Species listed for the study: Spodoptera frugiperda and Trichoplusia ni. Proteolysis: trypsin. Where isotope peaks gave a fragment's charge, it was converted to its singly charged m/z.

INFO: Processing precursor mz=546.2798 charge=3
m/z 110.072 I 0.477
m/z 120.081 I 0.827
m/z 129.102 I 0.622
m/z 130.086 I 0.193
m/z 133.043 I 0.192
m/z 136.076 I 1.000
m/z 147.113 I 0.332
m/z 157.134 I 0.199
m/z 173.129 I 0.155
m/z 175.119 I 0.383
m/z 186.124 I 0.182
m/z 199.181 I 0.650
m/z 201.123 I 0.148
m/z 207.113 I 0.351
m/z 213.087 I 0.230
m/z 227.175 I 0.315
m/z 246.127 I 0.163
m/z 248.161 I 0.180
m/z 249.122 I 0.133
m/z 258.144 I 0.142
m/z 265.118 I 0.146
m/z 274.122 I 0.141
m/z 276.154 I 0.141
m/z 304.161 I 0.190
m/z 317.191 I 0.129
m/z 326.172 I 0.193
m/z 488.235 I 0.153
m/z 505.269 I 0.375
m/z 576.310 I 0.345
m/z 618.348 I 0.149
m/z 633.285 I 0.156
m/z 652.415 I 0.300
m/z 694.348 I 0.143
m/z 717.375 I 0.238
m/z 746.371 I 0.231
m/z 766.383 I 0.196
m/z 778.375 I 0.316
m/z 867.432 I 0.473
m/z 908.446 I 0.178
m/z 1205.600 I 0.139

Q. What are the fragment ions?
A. 136.076 [imm. Y]; 129.102 [y1-H2O]; 505.269 [y4]; 147.113 [y1]; 778.375 [y6]; 746.371 [b6]; 326.172 [int(PDI)]; 130.086 [y1-NH3]; 133.043 [imm. C(cam)]; 248.161 [y2]; 633.285 [b5]; 488.235 [y4-NH3]; 618.348 [y5]; 265.118 [a2]

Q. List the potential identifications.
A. YEKPDILC(cam)IQETK 0.99

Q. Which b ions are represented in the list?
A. b5 and b6.

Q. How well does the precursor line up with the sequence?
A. Since the calculated m/z is 546.2799, the error works out to -0.1 ppm.